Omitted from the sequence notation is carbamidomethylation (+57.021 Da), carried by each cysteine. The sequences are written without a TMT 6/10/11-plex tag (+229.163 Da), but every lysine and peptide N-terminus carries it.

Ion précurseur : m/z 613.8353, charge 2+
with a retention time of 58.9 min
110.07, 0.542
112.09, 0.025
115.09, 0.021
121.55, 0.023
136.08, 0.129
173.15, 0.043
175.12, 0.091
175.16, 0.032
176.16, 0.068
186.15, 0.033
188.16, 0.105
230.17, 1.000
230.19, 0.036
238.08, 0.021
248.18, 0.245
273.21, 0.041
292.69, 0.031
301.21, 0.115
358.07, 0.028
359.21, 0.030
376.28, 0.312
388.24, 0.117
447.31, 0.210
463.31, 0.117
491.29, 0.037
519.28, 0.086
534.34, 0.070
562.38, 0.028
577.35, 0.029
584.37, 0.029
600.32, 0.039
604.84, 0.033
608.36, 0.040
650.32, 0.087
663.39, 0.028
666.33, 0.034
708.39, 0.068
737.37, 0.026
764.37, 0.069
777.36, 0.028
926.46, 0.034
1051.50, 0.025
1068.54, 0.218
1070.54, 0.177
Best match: ASMMNSK (99%)
Modified residues: only the fixed ones | Molecular formula: C45[13C]8H93N11[15N]2O15S2 | Precursor mass error: -0.3 ppm | Intensity explained: 47% | Backbone bonds with an ion: 6 of 6 | Neutral mass: 1225.656 Da | Stretches of unproven order: none
Labelled peaks: 376.28 (y1 +K), 463.31 (y2 +S), 577.35 (y3 +N), 708.39 (y4 +M), 926.46 (y6 +SM), 301.21 (b1 +A), 388.24 (b2 +S), 519.28 (b3 +M), 650.32 (b4 +M), 764.37 (b5 +N), 273.21 (a1), 491.29 (a3), 604.84 (precursor-H2O++), 230.17 (tag ion)

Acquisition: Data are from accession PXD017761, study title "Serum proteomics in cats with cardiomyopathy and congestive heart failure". Source species: Felis catus. Recorded for this sample: material: serum. Protein cleavage by trypsin. Spectra from Q Exactive.